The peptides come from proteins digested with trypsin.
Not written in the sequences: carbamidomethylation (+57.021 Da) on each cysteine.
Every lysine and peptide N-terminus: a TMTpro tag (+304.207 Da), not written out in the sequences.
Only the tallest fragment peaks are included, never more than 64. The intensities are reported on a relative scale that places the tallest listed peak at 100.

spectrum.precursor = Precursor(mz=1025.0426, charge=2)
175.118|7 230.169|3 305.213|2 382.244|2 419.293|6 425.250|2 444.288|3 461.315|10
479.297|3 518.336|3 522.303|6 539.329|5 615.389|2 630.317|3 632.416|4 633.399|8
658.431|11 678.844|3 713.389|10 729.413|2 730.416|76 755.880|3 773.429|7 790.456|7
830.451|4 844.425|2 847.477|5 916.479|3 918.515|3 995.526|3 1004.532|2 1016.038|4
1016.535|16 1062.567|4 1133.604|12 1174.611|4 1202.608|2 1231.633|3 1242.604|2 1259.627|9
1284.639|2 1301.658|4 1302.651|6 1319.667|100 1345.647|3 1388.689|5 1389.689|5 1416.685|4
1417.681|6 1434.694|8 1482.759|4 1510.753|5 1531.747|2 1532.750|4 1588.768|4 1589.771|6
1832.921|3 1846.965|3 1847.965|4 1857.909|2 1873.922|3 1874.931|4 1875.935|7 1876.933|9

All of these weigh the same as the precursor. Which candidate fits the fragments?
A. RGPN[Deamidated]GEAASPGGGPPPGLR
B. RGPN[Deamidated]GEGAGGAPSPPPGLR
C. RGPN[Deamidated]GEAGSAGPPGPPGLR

RGPN[Deamidated]GEAGSAGPPGPPGLR, candidate C. b and y ion matches: 17 for A, 15 for B and 22 for C.

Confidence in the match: secure, 99%
Peak labels: y1 +R = 175.118; y5 = 539.329; y8 +PPG = 790.456; y9 +G = 847.477; y10 +A = 918.515; y12 +GS = 1062.567; y13 +A = 1133.604; y15 +GE = 1319.667; y16 +N[Deamidated] = 1434.694; y17 +P = 1531.747; y18 +G = 1588.768; b1 +R = 461.315; b2 +G = 518.336; b3 +P = 615.389; b4 +N[Deamidated] = 730.416; b6 +GE = 916.479; b10 = 1202.608; b11 +G = 1259.627; b11²⁺ = 630.317; b12²⁺ +P = 678.844; b14 +PG = 1510.753; b14²⁺ = 755.880; y4-NH3 = 425.250; y5-NH3 = 522.303; y8-NH3 = 773.429; y9-NH3 = 830.451; y15-H2O = 1301.658; y15-NH3 = 1302.651; y16-H2O = 1416.685; y16-NH3 = 1417.681; b4-NH3 = 713.389; b11-NH3 = 1242.604; b16-NH3²⁺ = 844.425; a10 = 1174.611; a11 = 1231.633; a14 = 1482.759; precursor-H2O²⁺ = 1016.038; precursor-NH3²⁺ = 1016.535; intact tag = 305.213; y17 iso1 = 1532.750; y18 iso1 = 1589.771